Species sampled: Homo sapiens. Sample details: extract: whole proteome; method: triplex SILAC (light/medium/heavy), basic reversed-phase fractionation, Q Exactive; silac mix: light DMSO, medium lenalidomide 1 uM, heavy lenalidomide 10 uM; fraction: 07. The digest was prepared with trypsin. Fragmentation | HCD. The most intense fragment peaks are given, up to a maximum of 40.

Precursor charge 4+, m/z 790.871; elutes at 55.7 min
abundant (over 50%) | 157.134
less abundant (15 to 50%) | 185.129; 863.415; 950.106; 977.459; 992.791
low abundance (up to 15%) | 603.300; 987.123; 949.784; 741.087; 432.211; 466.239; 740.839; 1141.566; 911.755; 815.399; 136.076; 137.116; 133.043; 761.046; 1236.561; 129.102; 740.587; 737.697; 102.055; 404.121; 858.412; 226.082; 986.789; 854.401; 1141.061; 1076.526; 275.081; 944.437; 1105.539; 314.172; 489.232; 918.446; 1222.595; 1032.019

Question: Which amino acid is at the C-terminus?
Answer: The residue is arginine (R).

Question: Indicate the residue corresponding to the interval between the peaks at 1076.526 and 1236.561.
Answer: Gap 160.035: cysteine (C) with carbamidomethylation, residue mass 160.031.

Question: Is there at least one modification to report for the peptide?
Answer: Yes, list carbamidomethylation on C5 and carbamidomethylation on C17.

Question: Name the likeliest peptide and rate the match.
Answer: AIENC(cam)EYAFNLKKDEVC(cam)VNPYHYQR - 99%

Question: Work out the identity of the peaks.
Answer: y3 = 466.239; y4 = 603.300; y6 = 863.415; y6++ = 432.211; y7 = 977.459; y7++ = 489.232; y8 = 1076.526; y9 = 1236.561; y13++ = 854.401; y14++ = 918.446; y16++ = 1032.019; y17++ = 1105.539; y18++ = 1141.061; y18+++ = 761.046; y19++ = 1222.595; y19+++ = 815.399; y20+++ = 858.412; y21+++ = 911.755; y23+++ = 992.791; b2 = 185.129; b3 = 314.172; a2 = 157.134; int(NC(cam)) = 275.081; int(ENC(cam)) = 404.121; immonium E = 102.055; immonium C(cam) = 133.043; immonium Y = 136.076; y18++ M+1 = 1141.566

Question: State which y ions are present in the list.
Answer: y3, y4, y6, y7, y8, y9, y13, y14, y16, y17, y18, y19, y20, y21 and y23.